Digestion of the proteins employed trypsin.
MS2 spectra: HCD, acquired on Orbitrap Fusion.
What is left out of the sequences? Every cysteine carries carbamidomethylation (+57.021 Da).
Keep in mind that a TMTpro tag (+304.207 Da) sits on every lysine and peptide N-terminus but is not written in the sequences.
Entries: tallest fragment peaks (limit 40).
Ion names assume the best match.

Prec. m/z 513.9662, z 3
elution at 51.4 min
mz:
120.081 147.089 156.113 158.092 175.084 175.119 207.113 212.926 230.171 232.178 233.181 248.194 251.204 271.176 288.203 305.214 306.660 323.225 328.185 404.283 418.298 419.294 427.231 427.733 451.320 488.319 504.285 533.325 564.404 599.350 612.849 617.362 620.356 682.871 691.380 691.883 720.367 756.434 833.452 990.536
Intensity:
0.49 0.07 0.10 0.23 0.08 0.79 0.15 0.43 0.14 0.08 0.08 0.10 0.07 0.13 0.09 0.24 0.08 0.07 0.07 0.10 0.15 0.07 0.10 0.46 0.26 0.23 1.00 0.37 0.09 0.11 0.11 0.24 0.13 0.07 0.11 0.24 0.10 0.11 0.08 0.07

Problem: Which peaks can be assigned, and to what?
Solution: y(1) (175.119), y(2) (288.203), y(4) (488.319), y(5) (617.362), y(8)²⁺ (504.285), b(1) (418.298), b(2) (533.325), b(3) (620.356), y(1)-NH3 (158.092), y(2)-NH3 (271.176), y(5)-H2O (599.350), y(6)-NH3 (756.434), y(8)-NH3 (990.536), immonium F (120.081), intact tag (305.214)

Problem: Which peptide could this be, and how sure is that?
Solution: LDSFRESILR
Posterior probability: 0.99
Close rivals: nothing close

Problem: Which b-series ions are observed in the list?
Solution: b1, b2 and b3.

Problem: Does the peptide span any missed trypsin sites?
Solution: Yes, 1: after R5.